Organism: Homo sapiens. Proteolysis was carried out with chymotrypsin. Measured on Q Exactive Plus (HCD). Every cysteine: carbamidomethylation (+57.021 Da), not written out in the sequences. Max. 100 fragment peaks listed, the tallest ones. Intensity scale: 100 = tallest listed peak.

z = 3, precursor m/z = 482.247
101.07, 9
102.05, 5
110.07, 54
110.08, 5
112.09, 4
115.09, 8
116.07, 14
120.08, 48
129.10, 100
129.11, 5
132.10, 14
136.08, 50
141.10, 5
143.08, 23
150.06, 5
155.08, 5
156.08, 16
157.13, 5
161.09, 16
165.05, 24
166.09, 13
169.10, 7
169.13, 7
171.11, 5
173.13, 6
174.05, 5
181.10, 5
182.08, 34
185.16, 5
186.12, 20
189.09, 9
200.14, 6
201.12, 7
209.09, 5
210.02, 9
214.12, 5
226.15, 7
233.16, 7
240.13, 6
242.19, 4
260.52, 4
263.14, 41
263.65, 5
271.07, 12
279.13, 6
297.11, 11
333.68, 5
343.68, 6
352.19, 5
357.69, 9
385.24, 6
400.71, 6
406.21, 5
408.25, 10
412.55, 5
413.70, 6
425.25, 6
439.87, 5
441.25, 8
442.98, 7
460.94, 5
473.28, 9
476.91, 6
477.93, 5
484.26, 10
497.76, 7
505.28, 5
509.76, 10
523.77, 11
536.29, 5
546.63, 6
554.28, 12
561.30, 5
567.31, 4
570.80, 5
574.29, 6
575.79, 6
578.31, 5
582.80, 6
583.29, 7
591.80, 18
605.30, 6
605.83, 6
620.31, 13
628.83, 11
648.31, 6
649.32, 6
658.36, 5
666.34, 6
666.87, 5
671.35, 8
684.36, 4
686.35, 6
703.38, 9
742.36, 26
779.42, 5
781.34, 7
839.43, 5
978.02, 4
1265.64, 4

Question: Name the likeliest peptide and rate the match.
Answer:
1. STPRYHPKSQPF (0.99)

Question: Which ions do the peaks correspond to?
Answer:
mz,ion
101.07,immonium Q
110.07,immonium H
112.09,immonium R-17
120.08,immonium F
129.11,immonium R
136.08,immonium Y
161.09,a2
166.09,y1
189.09,b2
263.14,y2
343.68,y6-17^2+
352.19,y6^2+
484.26,b8^2+
554.28,internal PRYH
582.80,b10-18^2+
583.29,b10-17^2+
591.80,b10^2+
605.30,b5
620.31,y10-17^2+
628.83,y10^2+
686.35,y6-17
703.38,y6
742.36,b6

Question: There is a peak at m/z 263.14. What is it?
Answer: Identity of m/z 263.14: y2 - the last 2 residues (PF), charge 1+.